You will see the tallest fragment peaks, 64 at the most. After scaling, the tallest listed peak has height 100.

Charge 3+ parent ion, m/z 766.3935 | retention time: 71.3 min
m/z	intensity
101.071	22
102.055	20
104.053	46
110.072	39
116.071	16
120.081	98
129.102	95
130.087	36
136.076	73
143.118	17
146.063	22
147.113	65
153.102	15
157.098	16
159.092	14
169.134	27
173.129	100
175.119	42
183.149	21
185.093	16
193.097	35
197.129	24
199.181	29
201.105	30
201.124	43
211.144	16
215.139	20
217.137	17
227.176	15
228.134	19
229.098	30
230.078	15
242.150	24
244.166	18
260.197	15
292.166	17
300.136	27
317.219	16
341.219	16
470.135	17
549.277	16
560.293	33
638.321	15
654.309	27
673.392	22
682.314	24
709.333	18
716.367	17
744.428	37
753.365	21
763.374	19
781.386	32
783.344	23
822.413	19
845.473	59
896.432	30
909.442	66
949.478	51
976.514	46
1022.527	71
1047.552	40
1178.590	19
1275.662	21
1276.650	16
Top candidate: SLTDQHVQLPMAMTAENLAVK
Assignment confidence: very strong
Modifications: none; Chemical formula: C98H165N27O32S2; Backbone bonds with an ion: 13 of 20; Measured neutral mass: 2296.159 Da; Order not shown by the fragments: S1-L2, T3-H6, E16-L18, A19-V20
Annotated peaks:
immonium Q: 101.071
immonium E: 102.055
immonium M: 104.053
immonium H: 110.072
y1-H2O+: 129.102
y1-NH3+: 130.087
y1+: 147.113
a2+: 173.129
internal LP-CO: 183.149
internal LT-H2O: 197.129
b2+: 201.124
internal LP: 211.144
internal LT: 215.139
internal VQ: 228.134
internal QL: 242.150
internal PMA: 300.136
y3+: 317.219
internal VQL: 341.219
b10++: 560.293
y12++: 638.321
y6+: 673.392
b6+: 682.314
y7+: 744.428
b7-H2O+: 763.374
b7+: 781.386
y8+: 845.473
b8+: 909.442
y9+: 976.514
b9+: 1022.527
y10+: 1047.552
y11+: 1178.590

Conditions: Origin (species): Homo sapiens. Experimental condition: material: liver tissue; method: LC-MS/MS, Q Exactive HF. Tandem mass spectra were obtained by HCD.